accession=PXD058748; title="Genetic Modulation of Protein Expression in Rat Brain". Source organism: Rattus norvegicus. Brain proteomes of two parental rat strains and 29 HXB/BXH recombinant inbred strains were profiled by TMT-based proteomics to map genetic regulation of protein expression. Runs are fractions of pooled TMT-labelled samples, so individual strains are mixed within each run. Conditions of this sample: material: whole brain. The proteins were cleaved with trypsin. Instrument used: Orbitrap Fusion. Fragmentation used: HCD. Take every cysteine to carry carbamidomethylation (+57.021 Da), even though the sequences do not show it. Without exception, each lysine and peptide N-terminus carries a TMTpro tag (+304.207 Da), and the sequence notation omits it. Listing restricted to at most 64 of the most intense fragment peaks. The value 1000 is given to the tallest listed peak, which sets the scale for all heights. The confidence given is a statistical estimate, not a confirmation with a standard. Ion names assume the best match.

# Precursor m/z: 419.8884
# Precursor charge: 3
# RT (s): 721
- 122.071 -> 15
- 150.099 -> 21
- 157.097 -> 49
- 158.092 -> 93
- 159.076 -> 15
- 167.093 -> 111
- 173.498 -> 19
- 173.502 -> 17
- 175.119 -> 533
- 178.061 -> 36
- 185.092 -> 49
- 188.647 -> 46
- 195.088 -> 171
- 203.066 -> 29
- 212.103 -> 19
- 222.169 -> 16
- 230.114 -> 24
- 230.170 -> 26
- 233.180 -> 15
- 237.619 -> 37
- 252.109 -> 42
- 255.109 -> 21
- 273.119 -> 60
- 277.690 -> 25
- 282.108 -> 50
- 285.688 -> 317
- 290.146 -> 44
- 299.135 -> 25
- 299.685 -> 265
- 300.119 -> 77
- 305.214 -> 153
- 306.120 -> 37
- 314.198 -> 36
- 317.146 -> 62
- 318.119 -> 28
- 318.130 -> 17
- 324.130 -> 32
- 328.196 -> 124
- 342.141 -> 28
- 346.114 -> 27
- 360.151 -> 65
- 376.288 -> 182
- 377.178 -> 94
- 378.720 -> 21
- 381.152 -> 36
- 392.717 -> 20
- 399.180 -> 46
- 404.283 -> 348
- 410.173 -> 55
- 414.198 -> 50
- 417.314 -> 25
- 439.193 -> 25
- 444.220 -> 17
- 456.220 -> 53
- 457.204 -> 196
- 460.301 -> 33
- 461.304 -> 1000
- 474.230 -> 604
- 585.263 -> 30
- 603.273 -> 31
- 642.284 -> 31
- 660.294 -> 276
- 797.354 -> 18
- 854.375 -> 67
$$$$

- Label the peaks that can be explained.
  157.097 = int. PS-CO, 158.092 = y1-NH3, 167.093 = int. GH-CO, 175.119 = y1, 185.092 = int. PS, 195.088 = int. GH, 203.066 = int. SD, 237.619 = y4 2+, 252.109 = int. GHG, 273.119 = y2-NH3, 282.108 = int. PSD-H2O, 290.146 = y2, 299.685 = b3 2+, 300.119 = int. PSD, 305.214 = cleaved tag, 306.120 = int. HGE-H2O, 324.130 = int. HGE, 328.196 = b4 2+, 360.151 = y3-NH3, 376.288 = a1, 377.178 = y3, 381.152 = int. GHGE, 392.717 = b5 2+, 399.180 = y7 2+, 404.283 = b1, 456.220 = y4-H2O, 457.204 = y4-NH3, 461.304 = b2, 474.230 = y4, 585.263 = y5-H2O, 603.273 = y5, 642.284 = y6-H2O, 660.294 = y6, 797.354 = y7, 854.375 = y8

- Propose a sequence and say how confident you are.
  VGHGEPSDR (very strong)